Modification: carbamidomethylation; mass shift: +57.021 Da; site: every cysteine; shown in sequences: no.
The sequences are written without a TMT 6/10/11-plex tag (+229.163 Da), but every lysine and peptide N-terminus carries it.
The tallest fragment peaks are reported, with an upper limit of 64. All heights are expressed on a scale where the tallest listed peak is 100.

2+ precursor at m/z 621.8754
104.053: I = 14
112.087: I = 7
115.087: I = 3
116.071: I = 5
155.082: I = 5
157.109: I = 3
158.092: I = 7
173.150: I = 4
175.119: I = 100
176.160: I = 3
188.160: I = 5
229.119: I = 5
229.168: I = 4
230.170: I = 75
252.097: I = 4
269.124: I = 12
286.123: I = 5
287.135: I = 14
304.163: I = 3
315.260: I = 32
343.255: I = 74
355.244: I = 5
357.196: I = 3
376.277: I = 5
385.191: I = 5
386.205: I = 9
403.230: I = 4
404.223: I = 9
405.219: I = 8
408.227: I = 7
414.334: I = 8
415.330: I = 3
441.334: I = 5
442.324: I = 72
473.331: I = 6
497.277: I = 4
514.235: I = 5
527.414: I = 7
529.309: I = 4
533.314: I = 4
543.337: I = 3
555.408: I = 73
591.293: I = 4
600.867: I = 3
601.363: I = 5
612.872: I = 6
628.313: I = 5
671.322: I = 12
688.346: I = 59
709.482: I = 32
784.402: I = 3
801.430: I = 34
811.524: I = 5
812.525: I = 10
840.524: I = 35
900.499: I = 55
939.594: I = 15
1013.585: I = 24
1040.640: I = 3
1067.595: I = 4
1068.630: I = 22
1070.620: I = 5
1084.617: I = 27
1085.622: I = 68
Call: LVLPGMVER
Reliability: low
Runners-up: IVLPGMVER [low]
These differ only by I and L, which have the same mass.
Matched peaks (best match):
175.119 y1
304.163 y2
403.230 y3
591.293 y5
688.346 y6
801.430 y7
900.499 y8
343.255 b1
442.324 b2
555.408 b3
709.482 b5
840.524 b6
939.594 b7
1068.630 b8
157.109 y1-18
158.092 y1-17
287.135 y2-17
386.205 y3-17
671.322 y6-17
784.402 y7-17
315.260 a1
527.414 a3
812.525 a6
1040.640 a8
612.872 precursor-18^2
155.082 int(PG)
229.119 int(VE)
286.123 int(PGM)
385.191 int(PGMV)
514.235 int(PGMVE)
104.053 immonium M
112.087 immonium R-17
230.170 tag ion

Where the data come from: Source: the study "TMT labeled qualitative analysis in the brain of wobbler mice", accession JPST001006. This sample is of Mus musculus origin. The sample: material: brain; tmt mix: wobbler and wild type; fraction: 5. Proteins were proteolysed with trypsin. The measurements were made on Q Exactive.